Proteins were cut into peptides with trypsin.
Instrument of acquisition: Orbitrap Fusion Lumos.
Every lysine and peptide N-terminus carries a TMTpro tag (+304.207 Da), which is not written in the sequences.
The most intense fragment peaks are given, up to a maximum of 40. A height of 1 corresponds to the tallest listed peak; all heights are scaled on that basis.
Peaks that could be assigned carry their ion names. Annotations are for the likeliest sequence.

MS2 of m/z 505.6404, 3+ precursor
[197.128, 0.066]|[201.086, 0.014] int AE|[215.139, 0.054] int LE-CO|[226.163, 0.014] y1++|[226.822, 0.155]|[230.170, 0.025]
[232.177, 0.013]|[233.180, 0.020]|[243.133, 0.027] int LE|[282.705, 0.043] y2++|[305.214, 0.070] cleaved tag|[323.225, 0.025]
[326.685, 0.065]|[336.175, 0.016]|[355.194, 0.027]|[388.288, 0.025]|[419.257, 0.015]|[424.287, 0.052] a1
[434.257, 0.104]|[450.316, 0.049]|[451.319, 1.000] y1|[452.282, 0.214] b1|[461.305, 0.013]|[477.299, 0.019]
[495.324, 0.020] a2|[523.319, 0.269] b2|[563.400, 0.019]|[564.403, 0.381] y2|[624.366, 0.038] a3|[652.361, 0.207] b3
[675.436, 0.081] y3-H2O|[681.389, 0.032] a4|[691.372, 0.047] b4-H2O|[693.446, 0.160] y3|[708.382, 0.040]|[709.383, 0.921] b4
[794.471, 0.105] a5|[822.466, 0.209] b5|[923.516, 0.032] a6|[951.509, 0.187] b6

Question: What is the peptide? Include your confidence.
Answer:
  FAEGLEIK (prob. 0.99)

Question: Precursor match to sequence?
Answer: Calculated m/z: 505.6407; error: -0.5 ppm.

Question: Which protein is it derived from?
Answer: Orotate phosphoribosyltransferase (pyrE, Q6MP84), residues 107 to 114.